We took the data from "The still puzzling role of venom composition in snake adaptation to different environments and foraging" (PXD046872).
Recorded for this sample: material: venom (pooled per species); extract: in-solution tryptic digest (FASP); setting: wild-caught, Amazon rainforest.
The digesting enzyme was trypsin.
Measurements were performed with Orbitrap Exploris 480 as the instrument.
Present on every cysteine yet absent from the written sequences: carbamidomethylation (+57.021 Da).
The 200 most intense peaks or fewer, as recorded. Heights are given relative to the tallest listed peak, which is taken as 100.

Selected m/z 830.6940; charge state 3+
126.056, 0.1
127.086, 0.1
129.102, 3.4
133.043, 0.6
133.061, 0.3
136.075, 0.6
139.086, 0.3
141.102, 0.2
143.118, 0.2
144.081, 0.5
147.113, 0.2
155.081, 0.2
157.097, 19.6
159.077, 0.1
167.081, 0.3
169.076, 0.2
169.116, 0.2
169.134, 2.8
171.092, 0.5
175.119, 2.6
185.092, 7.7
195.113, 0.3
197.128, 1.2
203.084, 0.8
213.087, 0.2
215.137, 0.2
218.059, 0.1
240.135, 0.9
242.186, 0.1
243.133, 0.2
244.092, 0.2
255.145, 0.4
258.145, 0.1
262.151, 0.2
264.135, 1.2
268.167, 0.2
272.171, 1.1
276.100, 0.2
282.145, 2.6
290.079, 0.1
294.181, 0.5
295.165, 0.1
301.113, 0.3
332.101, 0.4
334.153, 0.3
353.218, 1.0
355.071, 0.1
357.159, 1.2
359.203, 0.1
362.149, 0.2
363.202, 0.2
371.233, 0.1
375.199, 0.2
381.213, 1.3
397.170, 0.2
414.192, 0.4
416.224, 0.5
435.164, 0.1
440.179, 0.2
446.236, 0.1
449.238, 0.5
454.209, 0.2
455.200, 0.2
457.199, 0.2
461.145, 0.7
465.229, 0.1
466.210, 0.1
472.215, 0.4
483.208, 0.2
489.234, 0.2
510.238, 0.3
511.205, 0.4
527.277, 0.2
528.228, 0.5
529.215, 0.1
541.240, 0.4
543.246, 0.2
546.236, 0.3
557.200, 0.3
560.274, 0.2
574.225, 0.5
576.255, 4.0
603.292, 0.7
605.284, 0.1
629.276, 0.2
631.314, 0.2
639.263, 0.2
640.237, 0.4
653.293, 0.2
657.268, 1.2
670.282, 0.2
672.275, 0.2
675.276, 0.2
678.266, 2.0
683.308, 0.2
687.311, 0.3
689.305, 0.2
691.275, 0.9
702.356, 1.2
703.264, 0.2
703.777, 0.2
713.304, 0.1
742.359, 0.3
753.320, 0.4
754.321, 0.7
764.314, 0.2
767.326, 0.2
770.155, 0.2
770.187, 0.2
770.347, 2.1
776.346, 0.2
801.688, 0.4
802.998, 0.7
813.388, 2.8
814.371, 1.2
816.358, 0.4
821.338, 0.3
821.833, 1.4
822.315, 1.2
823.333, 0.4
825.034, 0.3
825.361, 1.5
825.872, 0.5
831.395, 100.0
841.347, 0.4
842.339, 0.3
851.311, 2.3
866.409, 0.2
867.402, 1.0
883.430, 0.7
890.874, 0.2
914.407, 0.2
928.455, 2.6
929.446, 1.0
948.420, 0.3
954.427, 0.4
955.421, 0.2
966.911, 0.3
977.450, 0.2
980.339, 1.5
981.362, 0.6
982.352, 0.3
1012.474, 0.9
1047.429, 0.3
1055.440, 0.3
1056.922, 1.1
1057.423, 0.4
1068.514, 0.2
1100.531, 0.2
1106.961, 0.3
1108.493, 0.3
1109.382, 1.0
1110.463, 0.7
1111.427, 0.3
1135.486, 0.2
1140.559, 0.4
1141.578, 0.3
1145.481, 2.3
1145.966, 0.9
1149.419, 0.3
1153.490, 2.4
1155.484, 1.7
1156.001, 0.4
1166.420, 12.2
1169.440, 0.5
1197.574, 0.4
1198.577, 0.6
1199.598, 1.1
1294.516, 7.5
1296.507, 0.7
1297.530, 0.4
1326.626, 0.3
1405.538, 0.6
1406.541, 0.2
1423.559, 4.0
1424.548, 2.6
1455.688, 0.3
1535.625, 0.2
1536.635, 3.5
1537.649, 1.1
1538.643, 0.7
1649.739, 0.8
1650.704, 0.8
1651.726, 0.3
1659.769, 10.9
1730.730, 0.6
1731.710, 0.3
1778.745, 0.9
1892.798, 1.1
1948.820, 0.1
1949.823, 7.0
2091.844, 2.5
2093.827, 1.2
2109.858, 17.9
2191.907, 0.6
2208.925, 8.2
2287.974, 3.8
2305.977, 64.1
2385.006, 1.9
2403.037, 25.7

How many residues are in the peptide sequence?
22 residues.

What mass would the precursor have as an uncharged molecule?
2489.060 Da, found by subtracting 1.00728 from the m/z and multiplying the difference by 3.

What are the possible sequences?
1. SPPVCGNELLEKGEECDCGSPR (0.99)

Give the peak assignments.
imm C(cam) at 133.043, a2 at 157.097, b2-H2O at 167.081, internal PV-CO at 169.134, y1 at 175.119, b2 at 185.092, internal PP at 195.113, internal PV at 197.128, internal EL-CO at 215.137, internal CG at 218.059, internal EK-H2O at 240.135, internal EL at 243.133, internal NE at 244.092, y2-NH3 at 255.145, internal EK at 258.145, b3-H2O at 264.135, y2 at 272.171, b3 at 282.145, internal EC at 290.079, internal PPV at 294.181, internal GNE at 301.113, internal CGN at 332.101, a4 at 353.218, internal PVC at 357.159, y3 at 359.203, b4-H2O at 363.202, b4 at 381.213, y4 at 416.224, internal PPVC at 454.209, internal CGNE at 461.145, b5 at 541.240, y5 at 576.255, internal PVCGNE at 657.268, y6 at 691.275, y12-H2O^2 at 703.264, y12-NH3^2 at 703.777, y14-H2O^2 at 816.358, b8-H2O at 823.333, y14^2 at 825.361, b8 at 841.347, y7 at 851.311, b9 at 954.427, y17-NH3^2 at 966.911, y8 at 980.339, y18^2 at 1055.440, y9 at 1109.382, y20^2 at 1153.490, y10 at 1166.420, y11 at 1294.516, y12-H2O at 1405.538, y12-H2O iso1 at 1406.541, y12 at 1423.559, y13 at 1536.635, y13 iso1 at 1537.649, y13 iso2 at 1538.643, y14 at 1649.739, y15 at 1778.745, y16 at 1892.798, y17 at 1949.823, y18-H2O at 2091.844, y18 at 2109.858, y19-NH3 at 2191.907, y19 at 2208.925, y20-H2O at 2287.974, y20 at 2305.977, y21-H2O at 2385.006, y21 at 2403.037

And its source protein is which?
Snake venom metalloproteinase (A0A1L8D691, Bothrops atrox), residues 402 to 423 (shared; other genes: 1).

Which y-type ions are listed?
y1, y2, y3, y4, y5, y6, y7, y8, y9, y10, y11, y12, y13, y14, y15, y16, y17, y18, y19, y20 and y21.

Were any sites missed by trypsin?
1 found, after K12.